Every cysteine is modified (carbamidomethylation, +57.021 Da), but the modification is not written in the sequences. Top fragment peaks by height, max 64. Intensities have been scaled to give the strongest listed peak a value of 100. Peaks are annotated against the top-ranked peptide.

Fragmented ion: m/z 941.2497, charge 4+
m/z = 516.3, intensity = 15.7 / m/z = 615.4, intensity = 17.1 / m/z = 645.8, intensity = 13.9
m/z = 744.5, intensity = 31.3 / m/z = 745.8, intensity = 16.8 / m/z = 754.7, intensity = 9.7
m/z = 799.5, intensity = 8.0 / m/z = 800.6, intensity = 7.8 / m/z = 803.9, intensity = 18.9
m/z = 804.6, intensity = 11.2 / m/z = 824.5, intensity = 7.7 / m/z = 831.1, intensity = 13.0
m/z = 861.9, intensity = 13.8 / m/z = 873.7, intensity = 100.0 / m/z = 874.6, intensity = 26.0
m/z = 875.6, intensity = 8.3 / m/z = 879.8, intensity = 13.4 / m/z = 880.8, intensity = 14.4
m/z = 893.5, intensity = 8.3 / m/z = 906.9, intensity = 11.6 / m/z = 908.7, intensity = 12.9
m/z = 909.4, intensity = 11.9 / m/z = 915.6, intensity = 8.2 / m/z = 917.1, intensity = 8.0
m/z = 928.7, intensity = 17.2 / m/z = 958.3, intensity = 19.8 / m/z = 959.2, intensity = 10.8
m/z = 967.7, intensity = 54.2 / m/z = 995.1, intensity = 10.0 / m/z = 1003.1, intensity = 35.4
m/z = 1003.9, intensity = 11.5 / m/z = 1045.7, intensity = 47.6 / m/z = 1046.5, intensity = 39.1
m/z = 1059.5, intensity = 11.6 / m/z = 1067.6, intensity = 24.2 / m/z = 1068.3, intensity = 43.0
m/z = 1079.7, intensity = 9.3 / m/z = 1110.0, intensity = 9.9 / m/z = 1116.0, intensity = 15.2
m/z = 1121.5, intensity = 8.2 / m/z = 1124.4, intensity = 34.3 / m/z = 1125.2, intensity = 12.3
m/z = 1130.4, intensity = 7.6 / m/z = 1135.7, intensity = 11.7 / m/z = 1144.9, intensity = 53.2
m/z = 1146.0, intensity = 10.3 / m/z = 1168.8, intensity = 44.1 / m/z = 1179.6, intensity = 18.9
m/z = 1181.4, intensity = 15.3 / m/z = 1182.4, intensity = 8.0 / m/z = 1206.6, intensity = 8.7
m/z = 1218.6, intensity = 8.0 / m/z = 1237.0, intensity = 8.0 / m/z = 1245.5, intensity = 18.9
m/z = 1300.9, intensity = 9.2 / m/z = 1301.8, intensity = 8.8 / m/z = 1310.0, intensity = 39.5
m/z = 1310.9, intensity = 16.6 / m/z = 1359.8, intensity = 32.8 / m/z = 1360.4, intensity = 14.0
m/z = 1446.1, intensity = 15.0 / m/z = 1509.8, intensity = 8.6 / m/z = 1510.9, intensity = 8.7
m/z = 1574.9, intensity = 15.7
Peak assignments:
516.3,y5+
615.4,y6+
744.5,y7+
754.7,b15++
799.5,b8+
803.9,b16++
873.7,y8+
874.6,y8+ isotope
879.8,y16++
967.7,b19++
1003.1,b20++
1045.7,y10+
1046.5,y10+ isotope
1067.6,b21++
1124.4,b22++
1144.9,y11+
1146.0,y11+ isotope
1181.4,b23++
1245.5,b24++
1300.9,b25-H2O++
1310.0,b25++
1509.8,b29++
Peptide call: LNGGAMRVPTPNVSLVDLVAELNQEVTAEEVNAALK, probability 0.90
Modifications: none
Monoisotopic mass: 3760.9669 Da
Precursor error: +0.7 ppm
Bonds covered: 15 of 35
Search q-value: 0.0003
From protein: Glyceraldehyde-3-phosphate dehydrogenase 1 (gapA, P09124)
Organism: Bacillus subtilis
Order taken from the database: L1-V8, P9-L15, D17-V19, T27-A28, N32-K36

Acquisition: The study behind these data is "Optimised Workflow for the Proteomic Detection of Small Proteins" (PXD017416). The sample material stems from Bacillus subtilis subsp. subtilis str. 168. It compares small protein enrichment on small-pore solid phase material, alternative proteases to trypsin (Lys-C, Arg-C, chymotrypsin) and a proteogenomic search database, and applies the protocol to cells grown under 14 conditions. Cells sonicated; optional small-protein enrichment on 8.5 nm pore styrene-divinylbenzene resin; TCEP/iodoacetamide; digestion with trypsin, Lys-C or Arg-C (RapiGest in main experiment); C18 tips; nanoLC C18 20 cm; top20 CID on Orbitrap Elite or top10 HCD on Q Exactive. The sample: strain: 168 trp+; material: cells (intracellular proteins); extract: Lys-C digest; method: LTQ Orbitrap Elite, CID. Protein digestion was performed with trypsin. Fragmentation used: CID. Expect fragment mass errors of up to 0.5 m/z.